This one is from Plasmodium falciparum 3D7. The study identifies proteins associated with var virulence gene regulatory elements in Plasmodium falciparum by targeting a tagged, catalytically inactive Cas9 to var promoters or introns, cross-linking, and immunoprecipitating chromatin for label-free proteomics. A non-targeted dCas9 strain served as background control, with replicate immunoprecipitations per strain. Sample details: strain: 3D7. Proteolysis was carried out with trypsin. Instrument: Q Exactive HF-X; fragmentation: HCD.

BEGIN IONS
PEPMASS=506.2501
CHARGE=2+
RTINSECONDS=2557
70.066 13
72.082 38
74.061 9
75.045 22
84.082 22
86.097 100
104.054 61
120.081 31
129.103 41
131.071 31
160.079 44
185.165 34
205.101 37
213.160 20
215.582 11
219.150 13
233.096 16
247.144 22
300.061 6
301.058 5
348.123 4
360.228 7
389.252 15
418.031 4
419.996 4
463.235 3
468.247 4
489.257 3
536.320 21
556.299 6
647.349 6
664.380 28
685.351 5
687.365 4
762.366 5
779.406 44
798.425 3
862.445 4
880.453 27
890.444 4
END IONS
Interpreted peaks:
| m/z | ion |
|---|---|
| 389.252 | y3 +TIR |
| 536.320 | y4 +F |
| 664.380 | y5 +Q |
| 779.406 | y6 +D |
| 880.453 | y7 +T |
| 233.096 | b2 +MT |
| 348.123 | b3 +D |
| 647.349 | y5-NH3 |
| 862.445 | y7-H2O |
| 205.101 | a2 |
| 74.061 | imm. T |
| 86.097 | imm. L/I |
| 104.054 | imm. M |
| 120.081 | imm. F |
Call: MTDQFTIR - 0.99
Calculated monoisotopic mass: 1010.4855 Da
Precursor error: +0.1 ppm
Share of listed intensity explained: 52%
Bond coverage: 5 of 7
Protein: 40S ribosomal protein S24 (PF3D7_0519400, Q8I3R6)
Residues: 1-8
Measured neutral mass: 1010.486 Da